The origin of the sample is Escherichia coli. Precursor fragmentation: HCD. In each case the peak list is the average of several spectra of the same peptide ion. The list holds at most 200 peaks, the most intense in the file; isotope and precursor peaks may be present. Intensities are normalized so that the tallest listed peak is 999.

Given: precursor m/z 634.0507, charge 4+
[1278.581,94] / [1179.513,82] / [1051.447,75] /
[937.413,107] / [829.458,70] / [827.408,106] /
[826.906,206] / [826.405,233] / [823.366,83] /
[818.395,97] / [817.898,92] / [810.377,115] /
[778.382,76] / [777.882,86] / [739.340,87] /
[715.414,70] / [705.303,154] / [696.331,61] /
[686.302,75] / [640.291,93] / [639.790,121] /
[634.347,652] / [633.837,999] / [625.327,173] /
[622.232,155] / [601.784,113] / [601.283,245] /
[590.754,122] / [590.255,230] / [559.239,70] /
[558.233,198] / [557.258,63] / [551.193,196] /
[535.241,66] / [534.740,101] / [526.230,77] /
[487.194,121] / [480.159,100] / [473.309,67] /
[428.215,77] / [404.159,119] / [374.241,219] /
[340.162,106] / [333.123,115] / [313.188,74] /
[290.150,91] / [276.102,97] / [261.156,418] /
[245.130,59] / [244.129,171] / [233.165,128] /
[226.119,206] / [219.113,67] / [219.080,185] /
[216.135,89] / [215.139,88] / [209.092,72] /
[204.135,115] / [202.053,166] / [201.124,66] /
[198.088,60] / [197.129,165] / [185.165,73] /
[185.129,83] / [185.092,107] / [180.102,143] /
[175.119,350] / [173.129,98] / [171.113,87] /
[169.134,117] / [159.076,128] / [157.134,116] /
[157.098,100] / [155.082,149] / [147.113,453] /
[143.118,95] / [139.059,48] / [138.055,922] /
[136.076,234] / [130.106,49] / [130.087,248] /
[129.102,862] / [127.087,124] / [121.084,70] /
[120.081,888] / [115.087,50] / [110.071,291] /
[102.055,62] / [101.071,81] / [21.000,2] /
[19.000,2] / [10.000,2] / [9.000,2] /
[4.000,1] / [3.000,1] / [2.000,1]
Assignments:
147.113 → y1
261.156 → y2
374.241 → y3
473.309 → y4
715.414 → y6
829.458 → y7
777.882 → y13^2+
826.405 → y14^2+
219.080 → b2
276.102 → b3
333.123 → b4
480.159 → b5
551.193 → b6
622.232 → b7
129.102 → y1-H2O
130.087 → y1-NH3
244.129 → y2-NH3
817.898 → y14-NH3^2+
155.082 → b2-CH4SO
487.194 → b6-CH4SO
558.233 → b7-CH4SO
705.303 → b8-CH4SO
818.395 → b9-CH4SO
290.150 → internal-AAF
313.188 → internal-PSK
428.215 → internal-PSKD
557.258 → internal-PSKDE
686.302 → internal-PSKDEE
101.071 → immonium Q
102.055 → immonium E
110.071 → immonium H
120.081 → immonium F
121.084 → immonium F M+1
130.106 → y1-H2O M+1
245.130 → y2-NH3 M+1
559.239 → b7-CH4SO M+1
778.382 → y13^2+ M+1
826.906 → y14^2+ M+1
827.408 → y14^2+ M+2
What it could be:
  AM[Oxidation]GGM[Oxidation]AAFIPSKDEEHNNQVLNK	0.99
Chemical formula: C106H169N31O37S2; Calculated monoisotopic mass: 2532.1737 Da; Explained intensity: 46%; Organism: Escherichia coli